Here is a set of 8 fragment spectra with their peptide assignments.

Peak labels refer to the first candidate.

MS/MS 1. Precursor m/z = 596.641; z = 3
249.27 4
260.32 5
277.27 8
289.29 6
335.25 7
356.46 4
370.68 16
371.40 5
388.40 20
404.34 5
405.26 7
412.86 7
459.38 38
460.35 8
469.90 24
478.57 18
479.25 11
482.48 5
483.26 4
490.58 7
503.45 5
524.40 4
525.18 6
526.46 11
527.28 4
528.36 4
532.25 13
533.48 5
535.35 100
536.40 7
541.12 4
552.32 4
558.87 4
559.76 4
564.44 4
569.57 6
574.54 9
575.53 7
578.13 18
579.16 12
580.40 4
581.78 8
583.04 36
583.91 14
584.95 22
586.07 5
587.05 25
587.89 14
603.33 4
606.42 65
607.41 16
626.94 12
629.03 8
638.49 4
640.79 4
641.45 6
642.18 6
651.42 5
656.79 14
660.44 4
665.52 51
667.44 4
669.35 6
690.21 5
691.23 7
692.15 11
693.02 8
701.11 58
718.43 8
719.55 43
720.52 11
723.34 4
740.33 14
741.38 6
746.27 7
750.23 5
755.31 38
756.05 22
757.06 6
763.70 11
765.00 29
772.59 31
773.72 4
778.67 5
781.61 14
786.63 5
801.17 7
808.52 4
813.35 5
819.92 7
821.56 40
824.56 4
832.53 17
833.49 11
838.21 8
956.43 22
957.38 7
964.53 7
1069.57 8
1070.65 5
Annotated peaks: [(260.32, "y2 +LK"), (388.40, "y3 +Q"), (459.38, "y4 +A"), (606.42, "y5 +F"), (719.55, "y6 +L"), (832.53, "y7 +L"), (669.35, "b6"), (740.33, "b7 +A"), (370.68, "b7++"), (956.43, "b9 +SE"), (1069.57, "b10 +L"), (535.35, "b10++"), (665.52, "b12++ +LF"), (701.11, "b13++ +A"), (765.00, "b14++ +Q"), (821.56, "b15++ +L"), (587.05, "y11-H2O++"), (781.61, "y14-H2O++"), (723.34, "b7-NH3"), (469.90, "b9-H2O++"), (526.46, "b10-H2O++"), (583.04, "b11-H2O++"), (756.05, "b14-H2O++"), (460.35, "y4 13C"), (607.41, "y5 13C"), (720.52, "y6 13C"), (741.38, "b7 13C"), (833.49, "y7 13C"), (957.38, "b9 13C"), (1070.65, "b10 13C")]
Candidate sequences:
1) HANM(ox)QAASELLFAQLK	99%
Molecular formula: C78H126N22O24S
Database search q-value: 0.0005
Precursor neutral mass: 1786.901 Da
Residues the ladder does not order: H1-A6, S8-E9

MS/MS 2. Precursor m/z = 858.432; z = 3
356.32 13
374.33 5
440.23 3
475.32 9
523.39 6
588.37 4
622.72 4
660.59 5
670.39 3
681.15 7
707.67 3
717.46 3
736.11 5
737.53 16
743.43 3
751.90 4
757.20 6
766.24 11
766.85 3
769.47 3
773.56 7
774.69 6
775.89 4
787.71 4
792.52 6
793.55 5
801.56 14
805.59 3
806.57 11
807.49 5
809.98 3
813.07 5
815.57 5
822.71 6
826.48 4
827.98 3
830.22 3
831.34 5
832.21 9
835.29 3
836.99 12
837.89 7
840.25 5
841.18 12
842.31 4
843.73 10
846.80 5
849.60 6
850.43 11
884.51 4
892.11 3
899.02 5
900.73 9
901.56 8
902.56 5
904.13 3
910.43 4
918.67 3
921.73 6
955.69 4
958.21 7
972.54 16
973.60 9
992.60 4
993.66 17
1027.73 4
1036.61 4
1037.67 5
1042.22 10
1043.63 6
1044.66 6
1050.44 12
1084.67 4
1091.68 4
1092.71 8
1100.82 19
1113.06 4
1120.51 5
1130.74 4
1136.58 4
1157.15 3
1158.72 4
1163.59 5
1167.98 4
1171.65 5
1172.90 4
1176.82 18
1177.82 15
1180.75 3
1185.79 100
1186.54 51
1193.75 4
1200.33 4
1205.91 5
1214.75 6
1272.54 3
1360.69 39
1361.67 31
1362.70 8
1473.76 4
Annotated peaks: [(374.33, "y4"), (475.32, "y5 +T"), (588.37, "y6 +I"), (773.56, "y8 +NA"), (972.54, "y10 +AQ"), (1043.63, "y11 +A"), (992.60, "y20++"), (766.24, "b15++"), (801.56, "b16++ +A"), (836.99, "b17++ +A"), (993.66, "b20++ +QNA"), (1050.44, "b21++ +I"), (1100.82, "b22++ +T"), (1185.79, "b24++ +GI"), (356.32, "y4-H2O"), (1176.82, "b24-H2O++"), (973.60, "y10 13C")]
Candidate sequences:
1) TDASTNANNKVDAEVAAQNAITGIGK	90%
Molecular formula: C105H177N33O42
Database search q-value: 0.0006
Precursor neutral mass: 2572.274 Da
Residues the ladder does not order: T1-N6, A7-V15, N19-A20, G23-I24, G25-K26

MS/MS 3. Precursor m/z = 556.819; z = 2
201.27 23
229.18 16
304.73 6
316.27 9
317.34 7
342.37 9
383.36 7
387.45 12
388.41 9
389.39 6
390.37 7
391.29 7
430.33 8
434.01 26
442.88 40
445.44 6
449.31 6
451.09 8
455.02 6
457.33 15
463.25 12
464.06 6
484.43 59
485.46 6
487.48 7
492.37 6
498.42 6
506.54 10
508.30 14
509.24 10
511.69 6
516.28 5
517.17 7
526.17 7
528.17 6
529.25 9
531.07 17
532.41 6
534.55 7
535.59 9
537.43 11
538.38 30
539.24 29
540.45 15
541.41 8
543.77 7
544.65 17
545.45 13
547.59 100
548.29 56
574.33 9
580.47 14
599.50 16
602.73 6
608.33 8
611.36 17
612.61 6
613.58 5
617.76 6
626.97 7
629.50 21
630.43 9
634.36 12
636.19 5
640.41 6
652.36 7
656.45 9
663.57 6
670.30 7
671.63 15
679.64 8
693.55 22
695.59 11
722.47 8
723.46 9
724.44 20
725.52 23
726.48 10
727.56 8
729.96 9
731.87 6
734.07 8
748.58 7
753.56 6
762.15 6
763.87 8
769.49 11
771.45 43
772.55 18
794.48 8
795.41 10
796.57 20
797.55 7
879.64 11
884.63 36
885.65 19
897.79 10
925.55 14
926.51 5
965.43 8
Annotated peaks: [(387.45, "y3 +VIR"), (484.43, "y4 +P"), (656.45, "y6 +TA"), (771.45, "y7 +D"), (884.63, "y8 +I"), (442.88, "y8++"), (229.18, "b2 +DI"), (342.37, "b3 +I"), (457.33, "b4 +D"), (629.50, "b6 +TA"), (538.38, "y5-NH3"), (753.56, "y7-H2O"), (611.36, "b6-H2O"), (201.27, "a2"), (547.59, "prec-H2O++"), (485.46, "y4 13C"), (630.43, "b6 13C"), (772.55, "y7 13C"), (885.65, "y8 13C")]
Candidate sequences:
1) DIIDTAPVIR	95%
Molecular formula: C49H85N13O16
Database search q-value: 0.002
Precursor neutral mass: 1111.623 Da
Residues the ladder does not order: D1-I2, T5-A6, V8-R10

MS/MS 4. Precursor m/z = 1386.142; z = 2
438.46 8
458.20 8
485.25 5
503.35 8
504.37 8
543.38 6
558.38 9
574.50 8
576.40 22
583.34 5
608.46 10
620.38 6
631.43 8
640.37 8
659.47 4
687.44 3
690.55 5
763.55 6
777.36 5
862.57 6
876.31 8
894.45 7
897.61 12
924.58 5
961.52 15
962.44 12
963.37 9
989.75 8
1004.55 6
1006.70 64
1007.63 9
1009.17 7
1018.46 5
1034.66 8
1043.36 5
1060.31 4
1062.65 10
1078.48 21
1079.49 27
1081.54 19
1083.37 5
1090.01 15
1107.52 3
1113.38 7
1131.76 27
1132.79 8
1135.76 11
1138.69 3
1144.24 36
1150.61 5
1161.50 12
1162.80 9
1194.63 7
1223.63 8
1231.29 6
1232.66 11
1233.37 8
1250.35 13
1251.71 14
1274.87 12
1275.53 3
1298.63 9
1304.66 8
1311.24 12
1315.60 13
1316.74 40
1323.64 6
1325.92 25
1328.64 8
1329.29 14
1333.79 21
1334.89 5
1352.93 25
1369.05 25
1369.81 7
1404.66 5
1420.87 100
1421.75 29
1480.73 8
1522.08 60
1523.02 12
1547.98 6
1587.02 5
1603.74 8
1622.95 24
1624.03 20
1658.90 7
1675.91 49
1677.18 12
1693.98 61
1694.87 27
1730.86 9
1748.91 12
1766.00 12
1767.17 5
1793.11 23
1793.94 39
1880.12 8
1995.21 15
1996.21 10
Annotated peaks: [(576.40, "y5"), (1006.70, "y9"), (1135.76, "y10 +E"), (1420.87, "y13 +PTS"), (1522.08, "y14 +T"), (1622.95, "y15 +T"), (1693.98, "y16 +A"), (1793.11, "y17 +V"), (1995.21, "y19 +AM"), (690.55, "b7"), (777.36, "b8 +S"), (1078.48, "b11 +AMV"), (1766.00, "b18"), (558.38, "y5-H2O"), (961.52, "b10-H2O"), (1131.76, "b12-H2O"), (1232.66, "b13-H2O"), (1333.79, "b14-H2O"), (1007.63, "y9 13C"), (1132.79, "b12-H2O 13C"), (1334.89, "b14-H2O 13C"), (1421.75, "y13 13C"), (1523.02, "y14 13C"), (1624.03, "y15 13C"), (1694.87, "y16 13C"), (1767.17, "b18 13C"), (1996.21, "y19 13C")]
Candidate sequences:
1) DGFEGSPSAMVATTPTSEPSFVNLSDK	99%
Molecular formula: C119H183N29O45S
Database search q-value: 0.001
Precursor neutral mass: 2770.269 Da
Residues the ladder does not order: D1-P7, A9-M10, P15-S17, P19-V22, N23-K27

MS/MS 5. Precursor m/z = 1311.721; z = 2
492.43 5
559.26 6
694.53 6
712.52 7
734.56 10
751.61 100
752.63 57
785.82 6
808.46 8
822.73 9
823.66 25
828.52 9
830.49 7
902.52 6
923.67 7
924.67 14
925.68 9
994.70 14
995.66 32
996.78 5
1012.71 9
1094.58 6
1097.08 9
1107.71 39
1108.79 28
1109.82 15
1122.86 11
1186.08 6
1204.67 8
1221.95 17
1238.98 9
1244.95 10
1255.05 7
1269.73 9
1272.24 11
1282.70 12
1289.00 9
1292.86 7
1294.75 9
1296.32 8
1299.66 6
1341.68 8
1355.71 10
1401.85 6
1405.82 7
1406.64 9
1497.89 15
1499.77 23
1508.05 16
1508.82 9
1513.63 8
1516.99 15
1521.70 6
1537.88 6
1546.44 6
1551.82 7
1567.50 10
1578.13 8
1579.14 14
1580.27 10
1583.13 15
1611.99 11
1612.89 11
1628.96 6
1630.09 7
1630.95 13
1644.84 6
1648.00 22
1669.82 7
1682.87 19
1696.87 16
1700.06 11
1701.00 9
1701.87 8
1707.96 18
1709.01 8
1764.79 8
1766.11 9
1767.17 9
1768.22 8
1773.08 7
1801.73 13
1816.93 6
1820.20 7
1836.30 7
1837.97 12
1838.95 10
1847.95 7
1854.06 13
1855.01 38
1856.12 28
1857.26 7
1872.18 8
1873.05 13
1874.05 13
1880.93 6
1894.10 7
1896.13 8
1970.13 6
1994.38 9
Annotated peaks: [(751.61, "y7"), (822.73, "y8 +A"), (923.67, "y9 +T"), (994.70, "y10 +A"), (1107.71, "y11 +I"), (1405.82, "y14 +NAI"), (1578.13, "y16 +AT"), (1628.96, "b16"), (1700.06, "b17 +A"), (1872.18, "b19 +TA"), (734.56, "y7-NH3"), (712.52, "b7-H2O"), (1497.89, "b15-H2O"), (1682.87, "b17-NH3"), (1854.06, "b19-H2O"), (1855.01, "b19-NH3"), (752.63, "y7 13C"), (1108.79, "y11 13C"), (1701.00, "b17 13C"), (1856.12, "b19-NH3 13C")]
Candidate sequences:
1) TTATNIQADEATNAIIATAPPAIILK	90%
Molecular formula: C115H196N30O39
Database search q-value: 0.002
Precursor neutral mass: 2621.427 Da
Residues the ladder does not order: T1-E10, A11-T12, N13-I15, P20-K26

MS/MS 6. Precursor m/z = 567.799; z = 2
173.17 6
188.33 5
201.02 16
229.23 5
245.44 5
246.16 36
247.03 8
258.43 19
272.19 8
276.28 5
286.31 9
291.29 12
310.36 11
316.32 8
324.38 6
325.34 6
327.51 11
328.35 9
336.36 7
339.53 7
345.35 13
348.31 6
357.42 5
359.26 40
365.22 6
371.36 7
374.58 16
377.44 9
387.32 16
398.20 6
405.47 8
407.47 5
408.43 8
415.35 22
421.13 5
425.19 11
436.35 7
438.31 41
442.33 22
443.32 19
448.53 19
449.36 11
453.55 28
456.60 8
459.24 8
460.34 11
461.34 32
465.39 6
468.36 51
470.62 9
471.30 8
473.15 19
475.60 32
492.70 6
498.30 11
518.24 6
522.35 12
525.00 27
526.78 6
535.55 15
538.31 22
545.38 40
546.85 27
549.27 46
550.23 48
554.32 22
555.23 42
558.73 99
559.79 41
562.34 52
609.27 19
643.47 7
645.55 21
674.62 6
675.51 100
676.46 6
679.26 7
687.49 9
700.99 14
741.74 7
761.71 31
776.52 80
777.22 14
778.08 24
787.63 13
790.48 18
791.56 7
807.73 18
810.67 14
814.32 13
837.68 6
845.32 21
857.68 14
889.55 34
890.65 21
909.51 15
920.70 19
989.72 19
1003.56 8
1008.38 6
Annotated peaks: [(276.28, "y2 +TR"), (562.34, "y5 +NAT"), (675.51, "y6 +I"), (776.52, "y7 +T"), (889.55, "y8 +I"), (1003.56, "y9 +N"), (246.16, "b2 +MN"), (359.26, "b3 +I"), (460.34, "b4 +T"), (687.49, "b6 +IN"), (229.23, "b2-NH3"), (442.33, "b4-H2O"), (558.73, "prec-H2O++"), (676.46, "y6 13C"), (890.65, "y8 13C")]
Candidate sequences:
1) MNITINATTR	99%
Molecular formula: C46H83N15O16S
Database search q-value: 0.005
Precursor neutral mass: 1133.583 Da
Residues the ladder does not order: A7-T8, T9-R10

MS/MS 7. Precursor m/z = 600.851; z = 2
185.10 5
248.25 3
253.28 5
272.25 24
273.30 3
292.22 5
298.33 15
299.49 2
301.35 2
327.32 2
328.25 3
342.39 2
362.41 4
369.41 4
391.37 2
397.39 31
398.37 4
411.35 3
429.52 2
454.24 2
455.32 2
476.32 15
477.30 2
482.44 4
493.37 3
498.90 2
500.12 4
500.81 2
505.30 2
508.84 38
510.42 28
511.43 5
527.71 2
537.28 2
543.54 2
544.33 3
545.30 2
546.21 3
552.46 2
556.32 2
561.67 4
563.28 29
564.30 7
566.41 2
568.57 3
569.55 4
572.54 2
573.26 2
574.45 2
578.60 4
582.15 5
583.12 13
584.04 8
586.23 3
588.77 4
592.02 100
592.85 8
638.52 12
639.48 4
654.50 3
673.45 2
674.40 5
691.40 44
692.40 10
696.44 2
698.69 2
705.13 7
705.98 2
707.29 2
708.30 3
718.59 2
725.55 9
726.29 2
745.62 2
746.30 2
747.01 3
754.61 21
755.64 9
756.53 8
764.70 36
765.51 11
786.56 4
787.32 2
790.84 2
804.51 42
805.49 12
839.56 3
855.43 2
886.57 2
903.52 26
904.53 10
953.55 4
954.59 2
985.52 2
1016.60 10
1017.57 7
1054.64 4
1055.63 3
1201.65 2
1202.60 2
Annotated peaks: [(248.25, "y2 +TK"), (362.41, "y3 +N"), (476.32, "y4 +N"), (563.28, "y5 +S"), (691.40, "y6 +Q"), (804.51, "y7 +I"), (903.52, "y8 +V"), (1016.60, "y9 +I"), (508.84, "y9++"), (185.10, "b2 +AI"), (298.33, "b3 +I"), (397.39, "b4 +V"), (510.42, "b5 +I"), (638.52, "b6 +Q"), (725.55, "b7 +S"), (839.56, "b8 +N"), (953.55, "b9 +N"), (1054.64, "b10 +T"), (673.45, "y6-H2O"), (674.40, "y6-NH3"), (786.56, "y7-H2O"), (369.41, "a4"), (482.44, "a5"), (592.02, "prec-H2O++"), (398.37, "b4 13C"), (477.30, "y4 13C"), (511.43, "b5 13C"), (564.30, "y5 13C"), (639.48, "b6 13C"), (692.40, "y6 13C"), (805.49, "y7 13C"), (904.53, "y8 13C"), (954.59, "b9 13C"), (1017.57, "y9 13C"), (1055.63, "b10 13C")]
Candidate sequences:
1) AIIVIQSNNTK	99%
Molecular formula: C52H93N15O17
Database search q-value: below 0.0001
Precursor neutral mass: 1199.687 Da
Residues the ladder does not order: A1-I2

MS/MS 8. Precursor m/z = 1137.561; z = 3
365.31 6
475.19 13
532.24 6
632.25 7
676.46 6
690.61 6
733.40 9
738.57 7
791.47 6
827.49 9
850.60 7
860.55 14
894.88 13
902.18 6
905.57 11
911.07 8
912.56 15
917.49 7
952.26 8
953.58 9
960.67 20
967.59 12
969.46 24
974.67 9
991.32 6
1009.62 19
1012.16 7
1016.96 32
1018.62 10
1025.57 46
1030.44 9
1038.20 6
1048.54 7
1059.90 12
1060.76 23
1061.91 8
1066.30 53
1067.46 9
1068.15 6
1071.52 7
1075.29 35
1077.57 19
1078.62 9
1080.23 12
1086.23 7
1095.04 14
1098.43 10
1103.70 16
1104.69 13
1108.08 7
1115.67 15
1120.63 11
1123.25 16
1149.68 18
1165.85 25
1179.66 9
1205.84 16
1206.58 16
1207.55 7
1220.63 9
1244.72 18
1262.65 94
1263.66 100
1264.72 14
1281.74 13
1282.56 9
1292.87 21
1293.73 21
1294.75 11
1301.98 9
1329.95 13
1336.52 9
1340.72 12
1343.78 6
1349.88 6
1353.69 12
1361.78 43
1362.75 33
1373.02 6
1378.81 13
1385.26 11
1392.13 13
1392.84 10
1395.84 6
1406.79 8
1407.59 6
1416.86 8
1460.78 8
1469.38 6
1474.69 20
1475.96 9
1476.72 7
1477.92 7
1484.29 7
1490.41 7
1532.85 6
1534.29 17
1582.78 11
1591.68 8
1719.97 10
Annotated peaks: [(475.19, "y5"), (905.57, "y9"), (1077.57, "y11 +GD"), (1205.84, "y13 +GA"), (1262.65, "y14 +G"), (1474.69, "y16 +LV"), (1395.84, "y30++"), (850.60, "b9"), (1179.66, "b12 +DTL"), (1292.87, "b13 +I"), (1349.88, "b14 +G"), (1406.79, "b15 +G"), (912.56, "b19++"), (969.46, "b20++ +I"), (1025.57, "b21++ +L"), (1075.29, "b22++ +V"), (1103.70, "b23++ +G"), (1532.85, "b33++"), (1343.78, "y15-H2O"), (1048.54, "b11-H2O"), (1123.25, "b24-H2O++"), (1378.81, "a15"), (1016.96, "b21-H2O++ or b21-NH3++"), (1066.30, "b22-H2O++ or b11"), (1244.72, "y14-H2O or b27-H2O++"), (1361.78, "y15 or b29++"), (1078.62, "y11 13C"), (1407.59, "b15 13C")]
Candidate sequences:
1) TVLHGLGGDDTLIGGSTNDILVGGAGDDTLTGADGR	90%
Molecular formula: C141H232N42O56
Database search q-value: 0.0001
Precursor neutral mass: 3409.661 Da
Residues the ladder does not order: T1-L6, G7-D9, D10-L12, S16-D19, G24-A25, G26-D27, D28-T31, G32-A33, D34-R36

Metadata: Species in the dataset: Bathymodiolus thermophilus and Bathymodiolus azoricus. Recorded for this sample: material: gill tissue. Digest: trypsin. Fragment tolerance: 0.5 m/z.